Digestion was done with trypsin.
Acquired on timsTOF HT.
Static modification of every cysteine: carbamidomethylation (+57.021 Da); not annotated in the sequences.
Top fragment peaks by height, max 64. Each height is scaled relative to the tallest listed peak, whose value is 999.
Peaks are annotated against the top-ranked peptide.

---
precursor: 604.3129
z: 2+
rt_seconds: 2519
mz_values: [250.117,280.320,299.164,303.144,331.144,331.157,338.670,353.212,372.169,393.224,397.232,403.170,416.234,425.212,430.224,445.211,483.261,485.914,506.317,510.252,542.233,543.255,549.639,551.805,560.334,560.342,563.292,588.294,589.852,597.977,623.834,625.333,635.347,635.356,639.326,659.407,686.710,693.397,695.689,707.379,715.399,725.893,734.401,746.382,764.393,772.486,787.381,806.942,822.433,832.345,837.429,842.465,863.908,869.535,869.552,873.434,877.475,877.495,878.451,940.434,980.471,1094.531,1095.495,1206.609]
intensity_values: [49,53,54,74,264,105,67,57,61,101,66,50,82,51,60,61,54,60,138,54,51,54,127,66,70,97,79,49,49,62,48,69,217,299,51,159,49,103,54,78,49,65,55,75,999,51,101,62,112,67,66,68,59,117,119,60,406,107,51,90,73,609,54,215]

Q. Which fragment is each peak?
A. 393.224 y3 +AFR | 635.347 y5 +EI | 764.393 y6 +E | 877.475 y7 +I | 1094.531 y9 +GC | 331.144 b3 +IGC | 746.382 y6-H2O | 510.252 y8-H2O 2+ | 303.144 a3

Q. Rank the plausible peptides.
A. IGCIEEIAFR (prob. 99%)